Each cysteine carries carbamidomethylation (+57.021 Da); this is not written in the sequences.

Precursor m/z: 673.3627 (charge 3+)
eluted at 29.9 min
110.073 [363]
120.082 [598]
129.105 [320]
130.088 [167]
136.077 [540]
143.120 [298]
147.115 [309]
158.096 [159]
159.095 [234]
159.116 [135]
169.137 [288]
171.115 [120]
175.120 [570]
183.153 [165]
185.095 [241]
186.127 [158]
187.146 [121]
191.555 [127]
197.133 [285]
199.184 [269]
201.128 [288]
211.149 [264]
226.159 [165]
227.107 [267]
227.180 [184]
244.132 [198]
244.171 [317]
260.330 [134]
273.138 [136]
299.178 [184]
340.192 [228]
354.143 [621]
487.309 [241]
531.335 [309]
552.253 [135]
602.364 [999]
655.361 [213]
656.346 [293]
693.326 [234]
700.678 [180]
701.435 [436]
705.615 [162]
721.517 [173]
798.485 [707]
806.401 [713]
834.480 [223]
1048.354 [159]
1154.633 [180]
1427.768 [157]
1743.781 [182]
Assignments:
y1 175.12
y5 531.34
y6 602.36
y7 701.44
y8 798.49
b3 354.14
b6 693.33
b7 806.40
internal ATA 244.13
immonium H 110.07
Call: SEHPELLLADDPVATAALR (90%)
PTMs: none
Error: +9.0 ppm
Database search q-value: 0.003

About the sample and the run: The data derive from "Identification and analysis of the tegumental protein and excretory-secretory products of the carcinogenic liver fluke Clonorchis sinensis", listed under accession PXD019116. Species in the dataset: Rattus norvegicus and Clonorchis sinensis. The sample: time: adult stage. The sample was digested using trypsin. The experiment used LTQ Orbitrap Elite as its mass spectrometer.